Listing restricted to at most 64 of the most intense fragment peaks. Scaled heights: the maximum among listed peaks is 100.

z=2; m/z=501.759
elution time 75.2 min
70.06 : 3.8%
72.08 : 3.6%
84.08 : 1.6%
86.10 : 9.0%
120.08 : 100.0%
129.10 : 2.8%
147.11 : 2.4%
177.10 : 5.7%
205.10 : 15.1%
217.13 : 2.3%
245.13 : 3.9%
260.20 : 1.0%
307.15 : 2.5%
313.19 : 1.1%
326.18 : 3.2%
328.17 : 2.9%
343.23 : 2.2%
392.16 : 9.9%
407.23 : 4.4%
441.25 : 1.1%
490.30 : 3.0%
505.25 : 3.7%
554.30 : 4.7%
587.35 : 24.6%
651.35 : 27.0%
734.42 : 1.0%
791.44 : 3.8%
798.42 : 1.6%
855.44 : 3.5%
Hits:
- FGFPFM[Oxidation]LK [almost certain, 99%]
Modified residues: oxidation on M6; Intensity explained: 96%; Cleavages seen: 7 of 7; From protein: Phosphoribosylaminoimidazole carboxylase (SMACR_02914, A0A8S9A0F3); Protein positions: 168-175; Order not fixed by the main ion series: none
Ions assigned:
70.06 : 3.8% [immonium P]
72.08 : 3.6% [?]
84.08 : 1.6% [immonium K-NH3]
86.10 : 9.0% [immonium L/I]
120.08 : 100.0% [immonium F]
129.10 : 2.8% [y1-H2O]
147.11 : 2.4% [y1]
177.10 : 5.7% [a2]
205.10 : 15.1% [b2]
217.13 : 2.3% [FP-CO internal]
245.13 : 3.9% [FP internal]
260.20 : 1.0% [y2]
307.15 : 2.5% [?]
313.19 : 1.1% [?]
326.18 : 3.2% [y5 2+]
328.17 : 2.9% [?]
343.23 : 2.2% [y3-CH4SO]
392.16 : 9.9% [PFM[Oxidation] internal]
407.23 : 4.4% [y3]
441.25 : 1.1% [?]
490.30 : 3.0% [y4-CH4SO]
505.25 : 3.7% [PFM[Oxidation]L internal]
554.30 : 4.7% [y4]
587.35 : 24.6% [y5-CH4SO]
651.35 : 27.0% [y5]
734.42 : 1.0% [y6-CH4SO]
791.44 : 3.8% [y7-CH4SO]
798.42 : 1.6% [y6]
855.44 : 3.5% [y7]

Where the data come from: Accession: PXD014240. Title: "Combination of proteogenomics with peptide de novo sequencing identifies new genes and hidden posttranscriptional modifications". Sampled organism(s): Sordaria macrospora. Recorded for this sample: strain: R19027 (wild type); genotype: wild type; genome: PRJNA391581; material: mycelium; time: 7 days; medium: BMM liquid medium; method: trypsin digestion, pH 8. Proteins were subjected to digestion with trypsin.